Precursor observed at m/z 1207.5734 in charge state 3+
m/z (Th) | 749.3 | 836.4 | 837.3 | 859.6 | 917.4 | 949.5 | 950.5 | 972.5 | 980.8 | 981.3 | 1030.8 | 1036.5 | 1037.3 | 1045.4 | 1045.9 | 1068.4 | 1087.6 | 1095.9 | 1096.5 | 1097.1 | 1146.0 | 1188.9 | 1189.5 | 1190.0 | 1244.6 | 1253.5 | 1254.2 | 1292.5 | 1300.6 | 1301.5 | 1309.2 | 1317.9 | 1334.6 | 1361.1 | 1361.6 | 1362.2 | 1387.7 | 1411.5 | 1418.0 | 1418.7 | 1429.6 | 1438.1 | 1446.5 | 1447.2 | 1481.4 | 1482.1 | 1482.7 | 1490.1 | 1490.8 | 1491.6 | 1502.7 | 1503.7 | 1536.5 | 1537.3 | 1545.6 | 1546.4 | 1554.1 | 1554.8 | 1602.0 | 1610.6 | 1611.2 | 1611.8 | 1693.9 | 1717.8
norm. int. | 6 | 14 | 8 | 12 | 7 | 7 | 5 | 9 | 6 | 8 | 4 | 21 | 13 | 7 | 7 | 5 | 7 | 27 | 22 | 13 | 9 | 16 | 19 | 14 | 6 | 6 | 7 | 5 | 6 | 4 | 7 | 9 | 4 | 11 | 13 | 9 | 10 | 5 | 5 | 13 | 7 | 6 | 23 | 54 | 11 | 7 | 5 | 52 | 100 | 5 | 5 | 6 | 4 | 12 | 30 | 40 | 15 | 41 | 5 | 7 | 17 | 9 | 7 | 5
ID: VDNALQSGNSQESVTEQDSKDSTYSLSSTLTLSK as its M+1 isotope (confidence 90%)
PTMs: none
Molecular formula: C148H243N41O64
Calculated mass: 3618.7021 Da
Share of listed intensity explained: 42%
Precursor neutral mass: 3619.698 Da (M+1 peak)
Residues the ladder does not order: V1-A4, G8-N9, E16-D18, S19-K20, T23-Y24, S28-L32, S33-K34
Interpreted peaks: 749.3 y7; 836.4 y8; 949.5 y9; 1036.5 y10; 1300.6 y12; 1387.7 y13; 1502.7 y14; 1717.8 y16; 859.6 y16(2+); 1045.4 y19(2+); 1095.9 y20(2+); 1146.0 y21(2+); 1189.5 y22(2+); 1253.5 y23(2+); 1317.9 y24(2+); 1361.6 y25(2+); 1446.5 y27(2+); 1490.1 y28(2+); 1554.1 y29(2+); 1611.2 y30(2+); 1429.6 b14; 1292.5 b24(2+); 1693.9 b32(2+); 1411.5 b14-H2O; 1545.6 y29-H2O(2+) or y29-NH3(2+); 837.3 y8 isotope; 950.5 y9 isotope; 1301.5 y12 isotope; 1503.7 y14 isotope

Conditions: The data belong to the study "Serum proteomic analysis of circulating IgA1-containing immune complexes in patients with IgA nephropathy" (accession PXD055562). Sampled organism(s): Homo sapiens. Proteolysis: trypsin. Instrument | LTQ Orbitrap Velos. Fragment masses are of low resolution, good to about 0.5 m/z.